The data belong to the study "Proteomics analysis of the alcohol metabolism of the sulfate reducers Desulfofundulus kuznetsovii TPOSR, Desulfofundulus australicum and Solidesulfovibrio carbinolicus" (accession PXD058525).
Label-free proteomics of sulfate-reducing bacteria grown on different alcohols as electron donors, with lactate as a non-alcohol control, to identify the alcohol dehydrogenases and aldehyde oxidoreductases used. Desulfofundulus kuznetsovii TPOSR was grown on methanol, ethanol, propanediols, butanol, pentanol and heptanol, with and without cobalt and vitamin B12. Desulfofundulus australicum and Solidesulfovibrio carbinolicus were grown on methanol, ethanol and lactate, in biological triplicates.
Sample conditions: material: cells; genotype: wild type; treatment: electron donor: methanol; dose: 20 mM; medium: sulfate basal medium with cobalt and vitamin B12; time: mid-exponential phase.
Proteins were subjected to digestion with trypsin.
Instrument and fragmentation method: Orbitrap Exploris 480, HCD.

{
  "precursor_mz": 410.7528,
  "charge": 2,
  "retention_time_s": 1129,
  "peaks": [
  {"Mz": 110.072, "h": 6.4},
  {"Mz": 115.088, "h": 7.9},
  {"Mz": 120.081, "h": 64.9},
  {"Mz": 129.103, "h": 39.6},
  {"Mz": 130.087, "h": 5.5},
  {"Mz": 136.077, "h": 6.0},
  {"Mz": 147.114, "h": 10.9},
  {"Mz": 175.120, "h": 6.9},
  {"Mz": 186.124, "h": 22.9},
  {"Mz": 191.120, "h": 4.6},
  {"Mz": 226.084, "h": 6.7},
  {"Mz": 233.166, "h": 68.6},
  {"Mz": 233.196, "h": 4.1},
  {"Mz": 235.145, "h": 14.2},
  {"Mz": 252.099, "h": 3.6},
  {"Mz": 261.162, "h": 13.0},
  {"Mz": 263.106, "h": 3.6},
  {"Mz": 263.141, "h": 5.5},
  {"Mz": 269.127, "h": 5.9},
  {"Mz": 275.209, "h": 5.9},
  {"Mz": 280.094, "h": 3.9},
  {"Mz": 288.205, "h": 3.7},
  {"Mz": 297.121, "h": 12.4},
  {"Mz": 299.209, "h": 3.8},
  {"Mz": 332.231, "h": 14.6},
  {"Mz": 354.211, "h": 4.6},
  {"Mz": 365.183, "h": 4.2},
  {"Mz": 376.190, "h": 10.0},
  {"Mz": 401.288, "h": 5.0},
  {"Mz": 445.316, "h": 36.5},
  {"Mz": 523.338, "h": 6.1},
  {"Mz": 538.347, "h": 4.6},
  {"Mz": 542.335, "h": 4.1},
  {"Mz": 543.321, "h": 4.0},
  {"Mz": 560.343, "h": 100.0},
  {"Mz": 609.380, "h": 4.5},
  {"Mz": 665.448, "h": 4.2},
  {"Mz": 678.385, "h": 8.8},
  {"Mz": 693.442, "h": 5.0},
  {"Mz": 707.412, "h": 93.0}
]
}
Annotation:
* 147.114 = y1
* 275.209 = y2
* 332.231 = y3
* 445.316 = y4
* 560.343 = y5
* 707.412 = y6
* 354.211 = y6++
* 261.162 = b2
* 376.190 = b3
* 129.103 = y1-H2O
* 130.087 = y1-NH3
* 542.335 = y5-H2O
* 543.321 = y5-NH3
* 233.166 = a2
* 186.124 = internal-GK
* 263.106 = internal-FD
* 299.209 = internal-LGK
* 120.081 = Imm-F
Ranking:
1. LFDLGKK 99%
Molecular formula: C39H65N9O10
Precursor error: +6.8 ppm
Explained intensity: 79%
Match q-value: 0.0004
Protein: Uncharacterized protein (C3Y92_09290, A0A4P6HKF3)
Protein positions: 68-74
Precursor neutral mass: 819.491 Da
Order not shown by the fragments: none